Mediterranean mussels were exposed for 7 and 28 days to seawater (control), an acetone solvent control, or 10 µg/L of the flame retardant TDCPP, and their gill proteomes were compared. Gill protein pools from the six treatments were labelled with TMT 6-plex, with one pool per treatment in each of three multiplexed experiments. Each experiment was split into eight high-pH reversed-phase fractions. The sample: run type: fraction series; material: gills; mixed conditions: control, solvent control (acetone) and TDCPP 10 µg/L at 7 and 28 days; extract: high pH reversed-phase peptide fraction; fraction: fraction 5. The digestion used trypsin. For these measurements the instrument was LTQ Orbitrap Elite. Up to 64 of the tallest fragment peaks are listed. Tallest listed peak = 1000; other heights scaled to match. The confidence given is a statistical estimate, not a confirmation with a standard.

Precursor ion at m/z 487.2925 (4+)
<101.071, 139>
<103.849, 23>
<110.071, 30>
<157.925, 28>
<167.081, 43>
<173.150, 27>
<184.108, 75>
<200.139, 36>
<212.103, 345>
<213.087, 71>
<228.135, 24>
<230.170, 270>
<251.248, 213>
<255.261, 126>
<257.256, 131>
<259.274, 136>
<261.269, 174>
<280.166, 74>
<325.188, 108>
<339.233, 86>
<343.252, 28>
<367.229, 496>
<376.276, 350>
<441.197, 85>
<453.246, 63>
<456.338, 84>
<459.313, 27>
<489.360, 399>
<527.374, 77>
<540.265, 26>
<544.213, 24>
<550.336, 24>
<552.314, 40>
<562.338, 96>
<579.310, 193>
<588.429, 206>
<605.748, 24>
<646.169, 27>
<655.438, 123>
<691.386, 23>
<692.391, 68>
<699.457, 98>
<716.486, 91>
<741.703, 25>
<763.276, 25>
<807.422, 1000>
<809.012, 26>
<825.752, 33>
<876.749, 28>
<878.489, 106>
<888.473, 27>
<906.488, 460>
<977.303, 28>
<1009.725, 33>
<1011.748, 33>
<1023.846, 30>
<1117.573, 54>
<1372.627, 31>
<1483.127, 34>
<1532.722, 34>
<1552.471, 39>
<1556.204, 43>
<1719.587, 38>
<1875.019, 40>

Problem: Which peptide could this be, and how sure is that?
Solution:
#1 [+229.1629]-HPDIDVPNLQVIK[+229.1629] - very high, 99%

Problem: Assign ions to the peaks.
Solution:
101.071  immonium Q
110.071  immonium H
184.108  internal-PN-CO
200.139  internal-NL-CO
212.103  internal-PN
213.087  internal-PD
228.135  internal-NL
230.170  tag ion
325.188  internal-PNL
339.233  a1
367.229  b1
376.276  y1
441.197  internal-PDID
453.246  internal-PNLQ
489.360  y2
540.265  internal-PDIDV
552.314  internal-PNLQV
579.310  b3
588.429  y3
692.391  b4
699.457  y4-NH3
716.486  y4
807.422  b5
878.489  a6
888.473  b6-H2O
906.488  b6

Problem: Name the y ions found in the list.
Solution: y1, y2, y3 and y4.

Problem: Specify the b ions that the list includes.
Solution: b1, b3, b4, b5 and b6.

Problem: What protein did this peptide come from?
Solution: Small subunit ribosomal protein S10e (MGAL_10B009147, A0A8B6F519), residues 53 to 65; it is shared, with other genes numbering 1.

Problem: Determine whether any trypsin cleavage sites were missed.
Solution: No missed cleavages.